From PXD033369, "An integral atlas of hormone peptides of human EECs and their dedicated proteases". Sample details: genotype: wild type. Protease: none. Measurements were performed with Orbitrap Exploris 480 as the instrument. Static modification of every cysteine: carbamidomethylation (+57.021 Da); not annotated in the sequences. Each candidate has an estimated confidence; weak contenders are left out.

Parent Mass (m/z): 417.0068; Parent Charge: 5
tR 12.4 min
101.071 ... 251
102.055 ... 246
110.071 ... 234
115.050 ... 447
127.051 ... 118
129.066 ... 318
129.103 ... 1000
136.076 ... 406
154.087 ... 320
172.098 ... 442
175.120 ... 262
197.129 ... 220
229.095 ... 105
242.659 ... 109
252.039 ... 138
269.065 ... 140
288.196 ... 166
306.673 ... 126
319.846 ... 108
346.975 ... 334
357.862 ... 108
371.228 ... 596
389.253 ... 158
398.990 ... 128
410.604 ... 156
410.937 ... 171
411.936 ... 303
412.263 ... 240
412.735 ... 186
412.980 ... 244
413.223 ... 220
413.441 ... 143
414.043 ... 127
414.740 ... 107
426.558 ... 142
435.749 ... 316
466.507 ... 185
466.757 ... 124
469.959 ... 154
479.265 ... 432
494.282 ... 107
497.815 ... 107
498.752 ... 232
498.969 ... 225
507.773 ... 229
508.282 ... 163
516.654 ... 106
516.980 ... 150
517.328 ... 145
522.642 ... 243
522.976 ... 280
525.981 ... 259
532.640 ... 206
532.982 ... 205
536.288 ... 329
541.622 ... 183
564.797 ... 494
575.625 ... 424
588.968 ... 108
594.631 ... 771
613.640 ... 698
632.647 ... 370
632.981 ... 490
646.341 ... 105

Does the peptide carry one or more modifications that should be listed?
No modification to report.

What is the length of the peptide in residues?
The peptide is 23 residues long.

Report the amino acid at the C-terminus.
That is arginine (R).

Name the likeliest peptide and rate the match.
AGGGGGGGRYYGGGSEGGRAPKR (99%)

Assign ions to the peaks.
101.071 [a2], 102.055 [imm. E], 129.066 [b2], 136.076 [imm. Y], 175.120 [y1], 229.095 [int. GGGG], 319.846 [y9^3+], 357.862 [y11^3+], 371.228 [y7^2+], 435.749 [y8^2+], 479.265 [y9^2+], 507.773 [y10^2+], 536.288 [y11^2+], 564.797 [y12^2+], 575.625 [y17^3+], 594.631 [y18^3+], 613.640 [y19^3+], 632.647 [y20^3+], 632.981 [y20^3+ isotope]

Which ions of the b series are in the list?
b2.

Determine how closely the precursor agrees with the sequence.
Using the theoretical m/z of 417.0062, one obtains an error of +1.4 ppm.